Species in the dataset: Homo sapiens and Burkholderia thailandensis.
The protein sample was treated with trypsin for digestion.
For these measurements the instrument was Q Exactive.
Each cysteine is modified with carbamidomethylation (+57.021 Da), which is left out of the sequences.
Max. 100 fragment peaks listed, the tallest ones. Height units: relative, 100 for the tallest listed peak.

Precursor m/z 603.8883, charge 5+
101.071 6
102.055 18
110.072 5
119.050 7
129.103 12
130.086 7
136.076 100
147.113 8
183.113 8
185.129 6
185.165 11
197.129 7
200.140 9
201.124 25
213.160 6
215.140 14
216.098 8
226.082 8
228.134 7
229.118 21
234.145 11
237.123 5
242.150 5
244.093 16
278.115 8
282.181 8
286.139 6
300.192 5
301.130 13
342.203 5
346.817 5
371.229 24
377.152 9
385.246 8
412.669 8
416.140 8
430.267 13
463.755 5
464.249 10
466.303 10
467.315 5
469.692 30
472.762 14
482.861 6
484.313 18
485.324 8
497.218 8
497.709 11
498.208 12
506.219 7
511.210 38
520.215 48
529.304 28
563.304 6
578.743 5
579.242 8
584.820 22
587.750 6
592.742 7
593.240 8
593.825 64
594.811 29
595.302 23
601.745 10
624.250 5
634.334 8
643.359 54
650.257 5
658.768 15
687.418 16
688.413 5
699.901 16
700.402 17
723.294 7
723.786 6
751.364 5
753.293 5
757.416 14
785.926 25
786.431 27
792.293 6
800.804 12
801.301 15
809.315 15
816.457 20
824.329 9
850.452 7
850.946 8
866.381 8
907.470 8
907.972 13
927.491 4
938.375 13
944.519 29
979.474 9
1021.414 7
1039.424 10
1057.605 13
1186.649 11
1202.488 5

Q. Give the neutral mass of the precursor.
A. It is 3014.405 Da, since (m/z − 1.00728) × 5 gives that value.

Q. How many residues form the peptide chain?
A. Number of residues: 26.

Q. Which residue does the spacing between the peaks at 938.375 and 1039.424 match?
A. A residue mass of 101.048, that of threonine (T), matches the observed gap of 101.049.

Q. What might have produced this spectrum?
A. YHAHDEANTYNEGDLVEIQETRPVSK [very strong]

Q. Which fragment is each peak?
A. 101.071 -> Imm-Q, 102.055 -> Imm-E, 110.072 -> Imm-H, 129.103 -> y1-H2O, 130.086 -> y1-NH3, 136.076 -> Imm-Y, 147.113 -> y1, 185.165 -> int LV-CO, 197.129 -> int PV, 201.124 -> int DL-CO, 213.160 -> int LV, 216.098 -> int NT, 226.082 -> int NE-H2O, 229.118 -> int DL, 234.145 -> y2, 242.150 -> int IQ, 244.093 -> int NE, 278.115 -> int YN, 286.139 -> int GDL, 301.130 -> b2, 342.203 -> int LVE, 377.152 -> b6^2+, 412.669 -> b7^2+, 416.140 -> int NEGD, 430.267 -> y4, 463.755 -> y8-H2O^2+, 464.249 -> y8-NH3^2+, 469.692 -> b8^2+, 472.762 -> y8^2+, 511.210 -> b9-H2O^2+, 520.215 -> b9^2+, 529.304 -> y9^2+, 584.820 -> y10-H2O^2+, 592.742 -> b10-H2O^2+, 593.240 -> b10-NH3^2+, 593.825 -> y10^2+, 601.745 -> b10^2+, 624.250 -> b5, 643.359 -> y11^2+, 650.257 -> b11-NH3^2+, 658.768 -> b11^2+, 687.418 -> y6, 699.901 -> y12^2+, 700.402 -> y12^2+ isotope, 723.294 -> b12^2+, 753.293 -> b6, 757.416 -> y13^2+, 785.926 -> y14^2+, 786.431 -> y14^2+ isotope, 800.804 -> b14-NH3^2+, 801.301 -> b14-NH3^2+ isotope, 809.315 -> b14^2+, 816.457 -> y7, 824.329 -> b7, 850.452 -> y15^2+, 850.946 -> y15^2+ isotope, 907.470 -> y16^2+, 907.972 -> y16^2+ isotope, 927.491 -> y8-NH3, 938.375 -> b8, 944.519 -> y8, 1021.414 -> b9-H2O, 1039.424 -> b9, 1057.605 -> y9, 1186.649 -> y10, 1202.488 -> b10

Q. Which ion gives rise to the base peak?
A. The peak at m/z 136.076 is assigned to Imm-Y, which represents the immonium ion of tyrosine.

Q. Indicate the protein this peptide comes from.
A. Small ribosomal subunit protein uS17 (rpsQ, Q2SU36, Burkholderia thailandensis), residues 49 to 74.